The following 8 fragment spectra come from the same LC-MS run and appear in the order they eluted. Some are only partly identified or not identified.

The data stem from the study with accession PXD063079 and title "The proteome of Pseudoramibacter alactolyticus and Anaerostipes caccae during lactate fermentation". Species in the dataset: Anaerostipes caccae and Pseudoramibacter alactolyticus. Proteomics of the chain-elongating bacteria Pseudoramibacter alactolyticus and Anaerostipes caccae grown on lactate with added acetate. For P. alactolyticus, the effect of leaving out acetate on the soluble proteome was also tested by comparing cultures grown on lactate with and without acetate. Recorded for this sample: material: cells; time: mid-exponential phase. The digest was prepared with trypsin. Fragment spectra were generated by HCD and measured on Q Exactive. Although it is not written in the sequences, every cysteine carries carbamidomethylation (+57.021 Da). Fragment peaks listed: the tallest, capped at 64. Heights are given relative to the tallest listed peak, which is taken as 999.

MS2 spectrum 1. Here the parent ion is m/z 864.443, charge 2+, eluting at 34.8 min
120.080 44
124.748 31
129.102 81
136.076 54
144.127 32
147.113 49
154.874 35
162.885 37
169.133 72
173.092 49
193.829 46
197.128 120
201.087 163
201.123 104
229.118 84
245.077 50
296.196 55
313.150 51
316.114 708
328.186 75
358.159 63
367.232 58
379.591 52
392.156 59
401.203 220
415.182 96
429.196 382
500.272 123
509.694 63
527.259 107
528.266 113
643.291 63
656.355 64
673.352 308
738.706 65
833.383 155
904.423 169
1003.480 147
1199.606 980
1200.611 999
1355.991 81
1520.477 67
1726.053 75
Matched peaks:
- 129.102: y1-18
- 147.113: y1
- 169.133: int. VP-28
- 173.092: a2
- 197.128: int. VP
- 201.087: b2
- 201.123: int. DL-28
- 229.118: int. DL
- 245.077: int. ED
- 296.196: int. VPV
- 313.150: int. PSQ
- 316.114: b3
- 328.186: int. DLV
- 358.159: int. EDL
- 367.232: int. PVVA
- 401.203: a4
- 429.196: b4
- 500.272: a5
- 528.266: b5
- 673.352: y6
- 833.383: y7
- 904.423: y8
- 1003.480: y9
- 1199.606: y11
- 1200.611: y11 13C
Sequences that fit:
1. AEDLVPVVACPSQVDK at M+1 99%
Precursor neutral mass: 1726.871 Da (M+1 peak)

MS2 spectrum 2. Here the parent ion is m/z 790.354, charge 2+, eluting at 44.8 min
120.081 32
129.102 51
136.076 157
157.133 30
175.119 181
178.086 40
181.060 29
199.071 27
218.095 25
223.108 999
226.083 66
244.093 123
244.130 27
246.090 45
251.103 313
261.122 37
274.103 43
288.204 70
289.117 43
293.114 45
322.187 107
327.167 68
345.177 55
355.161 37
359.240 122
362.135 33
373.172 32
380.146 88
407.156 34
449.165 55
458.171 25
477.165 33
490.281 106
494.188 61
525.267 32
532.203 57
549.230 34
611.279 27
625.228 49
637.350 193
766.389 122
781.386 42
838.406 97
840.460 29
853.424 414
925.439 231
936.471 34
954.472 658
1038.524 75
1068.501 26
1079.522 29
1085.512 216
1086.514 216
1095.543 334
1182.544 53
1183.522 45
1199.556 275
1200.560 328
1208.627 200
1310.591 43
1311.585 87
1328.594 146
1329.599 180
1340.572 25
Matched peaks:
- 120.081: immonium F
- 136.076: immonium Y
- 175.119: y1
- 218.095: int. NM-28
- 223.108: a2
- 226.083: int. EN-18
- 244.093: int. EN
- 246.090: int. NM
- 251.103: b2
- 288.204: y2
- 293.114: int. YE
- 359.240: y3
- 362.135: b3-18
- 380.146: b3
- 407.156: int. YEN
- 477.165: b4-17
- 490.281: y4
- 494.188: b4
- 625.228: b5
- 637.350: y5
- 766.389: y6
- 853.424: y7
- 954.472: y8
- 1085.512: y9
- 1086.514: y9 13C
- 1199.556: y10
- 1200.560: y10 13C
- 1310.591: y11-18
- 1311.585: y11-18 13C
- 1328.594: y11
- 1329.599: y11 13C
Sequences that fit:
1. SYENMTSEFMAIR at M+1 99%
Precursor neutral mass: 1578.693 Da (M+1 peak)

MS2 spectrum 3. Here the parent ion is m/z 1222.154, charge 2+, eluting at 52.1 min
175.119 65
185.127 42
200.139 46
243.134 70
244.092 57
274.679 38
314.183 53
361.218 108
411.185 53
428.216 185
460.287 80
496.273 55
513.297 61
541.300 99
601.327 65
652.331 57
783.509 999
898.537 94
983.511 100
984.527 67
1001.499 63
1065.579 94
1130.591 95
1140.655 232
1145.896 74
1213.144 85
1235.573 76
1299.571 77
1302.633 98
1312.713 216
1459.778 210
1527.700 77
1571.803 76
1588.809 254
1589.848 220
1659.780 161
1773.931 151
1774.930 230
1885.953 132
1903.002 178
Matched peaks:
- 175.119: y1
- 185.127: b2
- 243.134: int. LE
- 244.092: int. EN
- 314.183: int. QGK
- 361.218: y3
- 411.185: b4-17
- 428.216: b4
- 460.287: y4
- 541.300: b5
- 652.331: b6-17
- 783.509: y7
- 898.537: y8
- 983.511: b9
- 1130.591: b10
- 1140.655: y10
- 1213.144: precursor-17(2+)
- 1302.633: b12
- 1312.713: y12
- 1459.778: y13
- 1571.803: y14-17
- 1588.809: y14
- 1659.780: b15
- 1773.931: y16
- 1774.930: y16 13C
Sequences that fit:
1. ALENIQGKEFGDLEDPLLVSVR at M+1 99%
Precursor neutral mass: 2442.293 Da (M+1 peak)

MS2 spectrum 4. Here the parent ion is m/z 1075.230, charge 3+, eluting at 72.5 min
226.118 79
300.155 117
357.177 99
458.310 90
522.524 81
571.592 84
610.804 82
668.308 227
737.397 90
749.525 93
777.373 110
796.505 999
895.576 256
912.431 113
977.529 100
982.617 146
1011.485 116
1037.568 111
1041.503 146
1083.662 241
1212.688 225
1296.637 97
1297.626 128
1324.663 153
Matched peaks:
- 226.118: int. PQ
- 458.310: y4
- 796.505: y7
- 895.576: y8
- 982.617: y9
- 1083.662: y10
- 1212.688: y11
- 1324.663: b12
Sequences that fit:
1. IVYTCPLYGGTVLQ(+0.98)DVVMETSVPQIAVLR at M+1 50%
2. IVYTCPLYGGTVLQDVVMETSVPQIAVLR at M+2 40%
The 1 Da shift has two readings: isotope or deamidation.
Precursor neutral mass: 3222.668 Da (M+1 peak)

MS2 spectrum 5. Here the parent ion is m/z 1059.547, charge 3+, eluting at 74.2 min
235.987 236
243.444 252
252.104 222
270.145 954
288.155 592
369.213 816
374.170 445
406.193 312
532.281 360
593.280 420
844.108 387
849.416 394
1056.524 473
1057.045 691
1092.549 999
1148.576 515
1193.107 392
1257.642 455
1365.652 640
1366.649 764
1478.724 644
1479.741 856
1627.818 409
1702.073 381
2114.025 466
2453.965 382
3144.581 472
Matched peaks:
- 270.145: b3-18
- 288.155: b3
- 369.213: b4-18
- 374.170: int. PEF
- 406.193: int. YLE
- 532.281: b5-18
- 593.280: y5
- 849.416: y7
- 1056.524: y19(2+)
- 1148.576: y21(2+)
- 1365.652: y13
- 1366.649: y13 13C
- 1478.724: y14
Sequences that fit:
1. SVTVYLESIAPEFLFLSGADSVKQETESK at M+2 90%
Precursor neutral mass: 3175.619 Da (M+2 peak)

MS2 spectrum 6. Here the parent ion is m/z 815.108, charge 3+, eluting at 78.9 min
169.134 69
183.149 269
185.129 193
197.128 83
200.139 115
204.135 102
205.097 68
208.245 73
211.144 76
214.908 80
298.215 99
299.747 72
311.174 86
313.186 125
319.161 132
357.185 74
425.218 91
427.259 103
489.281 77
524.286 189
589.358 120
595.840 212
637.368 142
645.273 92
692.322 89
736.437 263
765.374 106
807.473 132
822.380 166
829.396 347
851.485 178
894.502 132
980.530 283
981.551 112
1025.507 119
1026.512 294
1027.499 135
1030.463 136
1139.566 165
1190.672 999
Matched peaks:
- 169.134: int. PV-28
- 183.149: int. IP-28
- 185.129: b2
- 197.128: int. PV
- 211.144: int. IP
- 298.215: b3
- 311.174: int. PVN
- 427.259: b4
- 589.358: y5
- 595.840: y10(2+)
- 807.473: y14(2+)
- 829.396: b8
- 851.485: y7
- 980.530: y8
- 1025.507: b10
- 1026.512: b10 13C
- 1139.566: b11
- 1190.672: y10
Sequences that fit:
1. LALETGEDPVNIPIEYVLESIK at M+1 90%
Precursor neutral mass: 2442.302 Da (M+1 peak)

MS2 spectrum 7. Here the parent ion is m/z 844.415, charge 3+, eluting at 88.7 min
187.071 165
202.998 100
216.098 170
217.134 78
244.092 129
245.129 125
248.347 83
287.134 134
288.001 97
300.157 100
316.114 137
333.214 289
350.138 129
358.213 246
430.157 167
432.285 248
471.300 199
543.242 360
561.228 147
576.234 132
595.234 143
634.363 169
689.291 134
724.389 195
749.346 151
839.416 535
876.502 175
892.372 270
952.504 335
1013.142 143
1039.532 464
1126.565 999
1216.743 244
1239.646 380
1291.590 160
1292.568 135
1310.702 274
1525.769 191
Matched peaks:
- 187.071: b2
- 216.098: int. SQ
- 244.092: int. EN
- 287.134: int. SQA
- 300.157: int. DAL
- 316.114: b3
- 333.214: y3
- 350.138: int. YDA
- 430.157: b4
- 432.285: y4
- 543.242: b5
- 724.389: y6
- 839.416: y7
- 892.372: b8
- 952.504: y8
- 1039.532: y9
- 1126.565: y10
- 1239.646: y11
- 1291.590: b12
- 1310.702: y12
- 1525.769: y14
Sequences that fit:
1. DAENIYDALSQALSSLDYEVSVK at M+1 99%
Precursor neutral mass: 2530.223 Da (M+1 peak)

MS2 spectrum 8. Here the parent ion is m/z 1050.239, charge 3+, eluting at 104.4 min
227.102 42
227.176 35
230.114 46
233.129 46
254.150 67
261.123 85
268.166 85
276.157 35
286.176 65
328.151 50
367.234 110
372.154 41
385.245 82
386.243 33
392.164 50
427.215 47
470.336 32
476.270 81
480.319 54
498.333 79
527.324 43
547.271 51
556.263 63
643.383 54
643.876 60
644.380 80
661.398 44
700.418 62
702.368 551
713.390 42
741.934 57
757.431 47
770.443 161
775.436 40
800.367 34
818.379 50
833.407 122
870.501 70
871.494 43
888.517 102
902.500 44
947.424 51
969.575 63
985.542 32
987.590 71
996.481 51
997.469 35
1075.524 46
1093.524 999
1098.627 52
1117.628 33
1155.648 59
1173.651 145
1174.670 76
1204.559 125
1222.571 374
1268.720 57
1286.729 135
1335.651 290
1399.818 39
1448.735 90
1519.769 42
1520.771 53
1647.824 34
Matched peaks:
- 227.102: int. EP
- 227.176: int. IL
- 230.114: int. TGA
- 233.129: int. PY-28
- 261.123: int. PY
- 268.166: b3-18
- 276.157: y2
- 286.176: b3
- 328.151: int. PET
- 367.234: b4-18
- 385.245: b4
- 392.164: int. PYM
- 470.336: a5
- 476.270: y4
- 480.319: b5-18
- 498.333: b5
- 547.271: y9(2+)
- 556.263: int. PETVE
- 643.383: b6-18
- 644.380: b6-18 13C
- 661.398: b6
- 702.368: y6
- 757.431: b7-18
- 775.436: b7
- 833.407: y7
- 870.501: b8-18
- 871.494: b8-17
- 888.517: b8
- 969.575: b9-18
- 987.590: b9
- 996.481: y8
- 1075.524: y9-18
- 1093.524: y9
- 1098.627: b10-18
- 1155.648: b11-18
- 1173.651: b11
- 1204.559: y10-18
- 1222.571: y10
- 1268.720: b12-18
- 1286.729: b12
- 1335.651: y11
- 1399.818: b13
- 1448.735: y12
- 1519.769: y13
- 1520.771: y13 13C
- 1647.824: y15
Sequences that fit:
1. LATVLYNLVEGILTGAALLEPYMPETVEK at M+1 99%
Precursor neutral mass: 3147.695 Da (M+1 peak)